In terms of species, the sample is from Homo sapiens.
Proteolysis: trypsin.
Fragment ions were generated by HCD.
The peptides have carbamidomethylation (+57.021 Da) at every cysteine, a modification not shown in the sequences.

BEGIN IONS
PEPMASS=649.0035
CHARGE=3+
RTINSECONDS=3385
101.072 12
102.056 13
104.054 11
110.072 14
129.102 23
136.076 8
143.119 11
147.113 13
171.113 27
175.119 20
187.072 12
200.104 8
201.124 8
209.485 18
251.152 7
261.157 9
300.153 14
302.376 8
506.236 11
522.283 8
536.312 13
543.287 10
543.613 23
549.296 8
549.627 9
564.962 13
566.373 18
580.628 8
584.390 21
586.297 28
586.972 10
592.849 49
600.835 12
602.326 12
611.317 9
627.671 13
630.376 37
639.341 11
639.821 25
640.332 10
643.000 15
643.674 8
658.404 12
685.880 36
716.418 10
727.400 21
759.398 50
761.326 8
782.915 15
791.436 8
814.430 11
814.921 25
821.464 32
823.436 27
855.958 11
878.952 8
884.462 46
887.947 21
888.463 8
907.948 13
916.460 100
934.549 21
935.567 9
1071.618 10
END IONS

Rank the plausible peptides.
LGEQM[Oxidation]ADLHLYNQKLR (99%)

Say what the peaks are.
101.072 -> Q immonium; 102.056 -> E immonium; 104.054 -> M immonium; 110.072 -> H immonium; 136.076 -> Y immonium; 143.119 -> a2; 171.113 -> b2; 175.119 -> y1; 187.072 -> int GE; 251.152 -> int LH; 300.153 -> b3; 506.236 -> b9++; 536.312 -> y8++; 592.849 -> y9++; 627.671 -> precursor-CH4SO+++; 643.000 -> precursor-H2O+++; 658.404 -> y5; 685.880 -> y11++; 727.400 -> y12-CH4SO++; 759.398 -> y12++; 761.326 -> b7; 814.430 -> y13-H2O++; 814.921 -> y13-NH3++; 821.464 -> y6; 823.436 -> y13++; 878.952 -> y14-H2O++; 884.462 -> y15-CH4SO++; 887.947 -> y14++; 907.948 -> y15-NH3++; 916.460 -> y15++; 934.549 -> y7; 1071.618 -> y8

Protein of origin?
Fructosamine-3-kinase (FN3K, Q9H479), residues 103 to 118.